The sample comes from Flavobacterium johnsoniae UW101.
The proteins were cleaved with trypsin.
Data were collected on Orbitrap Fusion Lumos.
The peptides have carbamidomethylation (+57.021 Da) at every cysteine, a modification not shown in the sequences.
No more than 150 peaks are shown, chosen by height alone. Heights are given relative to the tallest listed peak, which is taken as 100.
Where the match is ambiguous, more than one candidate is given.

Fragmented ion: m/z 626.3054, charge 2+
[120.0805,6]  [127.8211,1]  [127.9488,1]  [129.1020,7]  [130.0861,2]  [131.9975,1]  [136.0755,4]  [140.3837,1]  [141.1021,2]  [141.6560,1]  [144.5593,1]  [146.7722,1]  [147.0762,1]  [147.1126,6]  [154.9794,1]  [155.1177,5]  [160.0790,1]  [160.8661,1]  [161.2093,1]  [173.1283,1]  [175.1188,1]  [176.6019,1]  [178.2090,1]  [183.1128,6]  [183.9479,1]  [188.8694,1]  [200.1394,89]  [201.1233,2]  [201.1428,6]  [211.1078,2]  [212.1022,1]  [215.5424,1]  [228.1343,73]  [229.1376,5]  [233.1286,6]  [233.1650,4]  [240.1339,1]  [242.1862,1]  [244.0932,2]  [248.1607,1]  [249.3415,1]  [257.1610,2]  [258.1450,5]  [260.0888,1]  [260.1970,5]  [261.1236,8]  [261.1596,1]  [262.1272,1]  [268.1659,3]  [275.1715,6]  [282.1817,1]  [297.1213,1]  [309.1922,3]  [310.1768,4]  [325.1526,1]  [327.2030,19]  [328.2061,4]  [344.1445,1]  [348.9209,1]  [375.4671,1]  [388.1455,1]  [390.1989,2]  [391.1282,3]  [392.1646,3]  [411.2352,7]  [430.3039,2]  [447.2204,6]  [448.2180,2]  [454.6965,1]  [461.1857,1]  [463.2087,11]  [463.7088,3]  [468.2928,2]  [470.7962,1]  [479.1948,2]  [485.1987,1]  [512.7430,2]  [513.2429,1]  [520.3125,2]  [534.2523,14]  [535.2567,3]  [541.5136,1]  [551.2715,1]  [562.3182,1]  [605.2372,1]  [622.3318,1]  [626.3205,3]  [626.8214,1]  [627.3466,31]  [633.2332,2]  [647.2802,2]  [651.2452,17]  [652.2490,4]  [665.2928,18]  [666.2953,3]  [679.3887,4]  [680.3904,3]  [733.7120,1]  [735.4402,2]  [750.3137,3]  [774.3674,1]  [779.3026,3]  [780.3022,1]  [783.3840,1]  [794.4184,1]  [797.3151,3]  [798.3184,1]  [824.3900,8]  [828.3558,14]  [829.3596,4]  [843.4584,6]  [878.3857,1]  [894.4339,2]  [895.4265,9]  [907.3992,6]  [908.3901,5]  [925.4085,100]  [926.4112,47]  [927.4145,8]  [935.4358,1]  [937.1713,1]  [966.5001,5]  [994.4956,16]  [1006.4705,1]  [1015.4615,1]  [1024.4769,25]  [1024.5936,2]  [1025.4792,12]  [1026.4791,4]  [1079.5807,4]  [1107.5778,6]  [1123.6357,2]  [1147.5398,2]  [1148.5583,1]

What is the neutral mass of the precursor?
1250.596 Da, the result of (m/z minus 1.00728) times 2.

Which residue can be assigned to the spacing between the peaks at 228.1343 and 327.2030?
A difference of 99.0687 is observed; it matches valine (V), residue mass 99.0684.

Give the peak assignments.
129.10 y1-18, 130.09 y1-17, 136.08 Imm-Y, 147.11 y1, 200.14 a2, 201.14 a2 13C, 211.11 b2-17, 228.13 b2, 229.14 b2 13C, 233.13 PY-28 internal, 244.09 DQ internal, 257.16 y2-18, 258.15 y2-17, 260.09 SGD internal, 261.12 PY internal, 262.13 PY internal 13C, 275.17 y2, 309.19 b3-18, 310.18 b3-17, 327.20 b3, 328.21 b3 13C, 388.15 SGDQ internal, 390.20 y3, 391.13 MSGD internal, 392.16 PYM internal, 447.22 y4, 454.70 y8-17^2, 463.21 y8^2, 463.71 y8^2 13C, 479.19 PYMS internal, 512.74 y9^2, 513.24 y9^2 13C, 534.25 y5, 535.26 y5 13C, 647.28 y6-18, 651.25 PYMSGD internal, 652.25 PYMSGD internal 13C, 665.29 y6, 666.30 y6 13C, 828.36 y7, 829.36 y7 13C, 907.40 y8-18, 908.39 y8-17, 925.41 y8, 926.41 y8 13C, 927.41 y8 13C2, 1006.47 y9-18, 1024.48 y9, 1025.48 y9 13C, 1026.48 y9 13C2

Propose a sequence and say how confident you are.
NIVPYMSGDQK, very high, 99%

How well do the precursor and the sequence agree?
Calculated m/z: 626.3055; error: -0.2 ppm.

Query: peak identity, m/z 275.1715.
That peak, m/z 275.1715, is y2: the last 2 residues (QK), charge 1+.